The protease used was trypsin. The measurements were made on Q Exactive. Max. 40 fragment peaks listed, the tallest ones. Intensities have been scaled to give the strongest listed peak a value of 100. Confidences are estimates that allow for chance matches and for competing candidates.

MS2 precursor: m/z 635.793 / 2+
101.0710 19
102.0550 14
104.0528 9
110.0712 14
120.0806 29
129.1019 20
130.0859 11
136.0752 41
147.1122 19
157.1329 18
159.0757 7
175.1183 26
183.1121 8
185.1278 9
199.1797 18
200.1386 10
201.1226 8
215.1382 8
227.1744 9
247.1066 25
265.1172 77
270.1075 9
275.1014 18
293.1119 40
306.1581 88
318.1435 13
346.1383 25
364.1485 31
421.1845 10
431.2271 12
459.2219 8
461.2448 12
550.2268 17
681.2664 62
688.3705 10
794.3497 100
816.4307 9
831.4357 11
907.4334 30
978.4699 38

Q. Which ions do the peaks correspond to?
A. a1 102.0550, imm(M) 104.0528, imm(Y) 136.0752, internal AI-28 157.1329, y1 175.1183, internal AI 185.1278, internal IL-28 199.1797, internal IL 227.1744, a2 265.1172, b2-18 275.1014, b2 293.1119, y2 306.1581, b3-18 346.1383, b3 364.1485, y3 421.1845, b4-18 459.2219, y4 550.2268, y5 681.2664, y6 794.3497, y7 907.4334, y8 978.4699

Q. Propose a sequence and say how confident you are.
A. EYAILMEDMR, confident